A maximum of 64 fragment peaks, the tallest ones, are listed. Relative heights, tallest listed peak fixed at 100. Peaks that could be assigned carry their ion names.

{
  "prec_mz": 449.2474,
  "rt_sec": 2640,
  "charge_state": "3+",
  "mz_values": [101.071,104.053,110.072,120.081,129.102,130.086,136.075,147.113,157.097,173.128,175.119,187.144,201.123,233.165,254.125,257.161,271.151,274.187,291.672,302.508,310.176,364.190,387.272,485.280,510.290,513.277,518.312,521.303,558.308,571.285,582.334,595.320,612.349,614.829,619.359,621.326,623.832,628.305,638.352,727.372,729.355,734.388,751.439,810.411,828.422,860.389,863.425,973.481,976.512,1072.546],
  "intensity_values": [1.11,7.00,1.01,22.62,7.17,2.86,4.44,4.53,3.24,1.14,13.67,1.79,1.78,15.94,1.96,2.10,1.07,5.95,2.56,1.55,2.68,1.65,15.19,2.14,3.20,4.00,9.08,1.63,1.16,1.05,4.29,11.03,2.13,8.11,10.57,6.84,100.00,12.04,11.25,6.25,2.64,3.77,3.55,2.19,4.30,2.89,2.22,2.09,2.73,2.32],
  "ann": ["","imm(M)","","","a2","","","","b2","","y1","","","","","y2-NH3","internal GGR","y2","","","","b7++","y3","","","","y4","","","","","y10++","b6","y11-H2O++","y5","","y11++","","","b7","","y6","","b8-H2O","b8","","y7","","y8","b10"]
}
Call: VGGRLEDTMLVR [confident, 99%]
Theoretical neutral mass: 1344.7184 Da
Precursor mass error: +1.5 ppm
Bond coverage: 10 of 11
Taxon: Nasonia vitripennis
Order taken from the database: G3-R4

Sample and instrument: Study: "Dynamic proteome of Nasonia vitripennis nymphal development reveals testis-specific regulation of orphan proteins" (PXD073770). The sample material stems from Nasonia vitripennis. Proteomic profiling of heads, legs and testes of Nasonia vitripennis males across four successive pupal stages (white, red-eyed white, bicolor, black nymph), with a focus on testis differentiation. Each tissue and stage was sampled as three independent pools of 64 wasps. The proteins had been digested by trypsin. The instrument was Q Exactive HF.